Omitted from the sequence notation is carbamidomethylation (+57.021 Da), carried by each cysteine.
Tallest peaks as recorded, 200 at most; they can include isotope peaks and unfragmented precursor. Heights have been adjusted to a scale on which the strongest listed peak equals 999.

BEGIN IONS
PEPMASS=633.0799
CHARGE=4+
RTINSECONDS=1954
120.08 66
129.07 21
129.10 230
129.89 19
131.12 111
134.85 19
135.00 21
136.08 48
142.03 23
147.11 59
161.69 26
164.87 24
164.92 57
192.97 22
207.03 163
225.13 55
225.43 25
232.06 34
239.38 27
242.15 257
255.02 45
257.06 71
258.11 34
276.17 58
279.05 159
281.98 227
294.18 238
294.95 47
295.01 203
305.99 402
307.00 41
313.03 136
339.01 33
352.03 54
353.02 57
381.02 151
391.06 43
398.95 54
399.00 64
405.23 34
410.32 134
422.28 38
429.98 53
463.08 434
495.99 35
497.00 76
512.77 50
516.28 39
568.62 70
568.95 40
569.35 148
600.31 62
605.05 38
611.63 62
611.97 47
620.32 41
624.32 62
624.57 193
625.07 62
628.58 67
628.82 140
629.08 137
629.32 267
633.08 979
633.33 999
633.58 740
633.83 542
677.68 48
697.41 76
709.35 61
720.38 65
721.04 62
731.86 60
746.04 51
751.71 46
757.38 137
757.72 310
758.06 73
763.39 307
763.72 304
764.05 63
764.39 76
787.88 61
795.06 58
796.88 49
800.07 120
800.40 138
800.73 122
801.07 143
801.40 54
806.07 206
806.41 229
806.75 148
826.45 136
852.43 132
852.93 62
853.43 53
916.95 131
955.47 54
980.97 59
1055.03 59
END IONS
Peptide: LQEQKDRKQQEYEEQFKFK
Assignment confidence: confident
Chemical formula: C112H173N31O36
Mass error: +9.7 ppm
Explained intensity: 59%
Backbone bonds with an ion: 10 of 18
Protein: PSME3-interacting protein (PSME3IP1, Q9GZU8)
Residues: 58-76
Taxon: Homo sapiens
Stretches of unproven order: K5-E13
Ion assignments: 147.11 (y1) | 294.18 (y2) | 422.28 (y3) | 569.35 (y4) | 697.41 (y5) | 826.45 (y6) | 677.68 (y15(3+)) | 720.38 (y16(3+)) | 763.39 (y17(3+)) | 806.07 (y18(3+)) | 242.15 (b2) | 852.43 (b13(2+)) | 568.62 (b13(3+)) | 916.95 (b14(2+)) | 611.63 (b14(3+)) | 980.97 (b15(2+)) | 746.04 (b17(3+)) | 795.06 (b18(3+)) | 129.10 (y1-H2O) | 276.17 (y2-H2O) | 225.13 (b2-NH3) | 628.58 (precursor-H2O(4+)) | 628.82 (precursor-NH3(4+)) | 633.08 (precursor(4+)) | 120.08 (Imm-F) | 136.08 (Imm-Y) | 568.95 (b13(3+) 13C) | 611.97 (b14(3+) 13C) | 629.08 (precursor-NH3(4+) 13C) | 629.32 (precursor-NH3(4+) 13C2) | 633.33 (precursor(4+) 13C) | 633.58 (precursor(4+) 13C2) | 633.83 (precursor(4+) 13C3) | 763.72 (y17(3+) 13C) | 764.05 (y17(3+) 13C2) | 764.39 (y17(3+) 13C3) | 806.41 (y18(3+) 13C) | 806.75 (y18(3+) 13C2) | 852.93 (b13(2+) 13C) | 853.43 (b13(2+) 13C2)

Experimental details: The biological source of the sample is Homo sapiens. Digested with trypsin. The data were collected using HCD fragmentation.